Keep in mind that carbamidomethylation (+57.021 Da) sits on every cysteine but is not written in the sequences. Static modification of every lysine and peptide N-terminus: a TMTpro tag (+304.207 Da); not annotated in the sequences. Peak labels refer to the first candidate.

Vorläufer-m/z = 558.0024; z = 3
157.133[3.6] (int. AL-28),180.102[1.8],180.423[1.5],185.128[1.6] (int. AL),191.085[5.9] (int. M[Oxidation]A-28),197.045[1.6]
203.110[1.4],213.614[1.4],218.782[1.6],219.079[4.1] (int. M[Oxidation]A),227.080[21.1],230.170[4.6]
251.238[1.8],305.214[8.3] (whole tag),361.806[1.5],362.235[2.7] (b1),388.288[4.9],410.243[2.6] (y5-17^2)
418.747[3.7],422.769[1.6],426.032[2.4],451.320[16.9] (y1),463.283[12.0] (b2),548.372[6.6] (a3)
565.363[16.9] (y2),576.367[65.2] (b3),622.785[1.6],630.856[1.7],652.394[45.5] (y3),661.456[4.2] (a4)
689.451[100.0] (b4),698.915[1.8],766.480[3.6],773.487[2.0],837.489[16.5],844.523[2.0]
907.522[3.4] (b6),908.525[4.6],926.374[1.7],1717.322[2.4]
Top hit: GTLLM[Oxidation]ALSNK
ID confidence: 99%
Not ruled out: nothing close
Modified residues: oxidation on M5
Formula: C61[13C]14H132N14[15N]4O21S
Precursor error: -1.9 ppm
Share of listed intensity explained: 77%

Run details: Digestion of the proteins employed trypsin. Data acquired on Orbitrap Exploris 480. Fragment peaks have been charge-reduced to 1+ wherever their charge could be determined.